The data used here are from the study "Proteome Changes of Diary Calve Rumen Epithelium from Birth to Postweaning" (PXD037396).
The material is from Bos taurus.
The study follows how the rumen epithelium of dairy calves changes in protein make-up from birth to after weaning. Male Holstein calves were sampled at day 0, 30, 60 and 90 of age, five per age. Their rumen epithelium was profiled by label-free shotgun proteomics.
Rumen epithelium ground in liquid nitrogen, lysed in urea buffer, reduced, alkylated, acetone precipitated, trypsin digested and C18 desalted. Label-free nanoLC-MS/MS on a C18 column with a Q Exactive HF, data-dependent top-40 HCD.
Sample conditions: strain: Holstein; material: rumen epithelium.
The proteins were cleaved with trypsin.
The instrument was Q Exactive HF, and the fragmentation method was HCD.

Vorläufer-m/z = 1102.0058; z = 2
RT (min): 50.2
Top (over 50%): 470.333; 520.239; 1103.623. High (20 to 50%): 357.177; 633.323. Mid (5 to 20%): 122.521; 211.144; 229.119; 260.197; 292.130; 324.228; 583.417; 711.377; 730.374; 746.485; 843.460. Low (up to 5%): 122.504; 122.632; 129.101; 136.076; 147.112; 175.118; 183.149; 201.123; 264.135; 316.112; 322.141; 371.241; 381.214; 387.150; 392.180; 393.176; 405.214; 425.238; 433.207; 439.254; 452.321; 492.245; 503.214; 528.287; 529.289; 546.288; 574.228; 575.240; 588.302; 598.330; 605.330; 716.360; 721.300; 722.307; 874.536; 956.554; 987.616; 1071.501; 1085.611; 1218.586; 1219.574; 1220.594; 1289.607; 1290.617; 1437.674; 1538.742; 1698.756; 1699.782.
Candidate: SAYALC(+57.02)TFAFSTGDPNEPVR
Estimated confidence: 90%
Also possible: none in contention
Modifications: carbamidomethylation on C6
Molecular formula: C97H143N25O32S
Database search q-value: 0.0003
From protein: Inosine triphosphate pyrophosphatase (ITPA, Q2KIC5)
Protein positions: 111-130
Protein's organism: Bos taurus
Residues whose order the peaks leave open: S1-Y3, L5-F8, S11-D14, P15-E17, P18-V19
Peak labels:
imm. Y 136.08
y1 175.12
b3 322.14
y3 371.24
b4 393.18
y6 711.38
y10 1071.50
y11 1218.59
y12 1289.61
y12 iso1 1290.62